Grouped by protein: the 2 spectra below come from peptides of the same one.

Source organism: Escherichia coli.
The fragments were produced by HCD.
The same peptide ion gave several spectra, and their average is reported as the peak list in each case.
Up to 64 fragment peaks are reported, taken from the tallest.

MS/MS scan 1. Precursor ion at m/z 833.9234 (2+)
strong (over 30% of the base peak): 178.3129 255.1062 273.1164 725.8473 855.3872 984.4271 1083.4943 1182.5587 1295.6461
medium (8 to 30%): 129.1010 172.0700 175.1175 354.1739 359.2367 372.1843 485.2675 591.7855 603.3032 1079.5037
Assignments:
175.1175	y1 +R
359.2367	y3 +AI
603.3032	y5 +ED
855.3872	y7 +HD
984.4271	y8 +E
1083.4943	y9 +V
1182.5587	y10 +V
591.7855	y10++
1295.6461	y11 +I
172.0700	b2 +GN
273.1164	b3 +T
372.1843	b4 +V
485.2675	b5 +I
255.1062	b3-H2O
354.1739	b4-H2O
What it could be:
* GNTVIVVEHDEDAIR 99%

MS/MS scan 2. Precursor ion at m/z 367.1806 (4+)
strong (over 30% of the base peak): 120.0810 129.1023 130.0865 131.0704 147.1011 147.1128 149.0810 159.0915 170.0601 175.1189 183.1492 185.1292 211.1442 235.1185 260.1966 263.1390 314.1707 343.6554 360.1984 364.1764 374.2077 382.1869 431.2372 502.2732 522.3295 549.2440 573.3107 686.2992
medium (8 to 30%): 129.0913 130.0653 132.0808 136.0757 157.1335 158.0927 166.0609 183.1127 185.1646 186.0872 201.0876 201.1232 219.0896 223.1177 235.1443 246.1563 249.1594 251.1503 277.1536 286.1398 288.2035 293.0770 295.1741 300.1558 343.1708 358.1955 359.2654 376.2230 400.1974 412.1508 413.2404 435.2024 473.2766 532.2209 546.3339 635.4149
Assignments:
175.1189	y1 +R
435.2024	y3 +ME
549.2440	y4 +N
686.2992	y5 +H
343.6554	y5++
400.1974	y6++ +L
300.1558	y7+++ +V
235.1185	b2 +HP
382.1869	b3 +F
158.0927	y1-NH3
532.2209	y4-NH3
364.1764	b3-H2O
286.1398	internal EGV
120.0810	imm. F
What it could be:
* HPFEGVLHNMER 99%

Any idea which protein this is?
UvrABC system protein A (uvrA, P0A698).

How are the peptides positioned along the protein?
HPFEGVLHNMER (372-383), GNTVIVVEHDEDAIR (538-552).

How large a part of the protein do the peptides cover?
27 out of 940 residues (3%).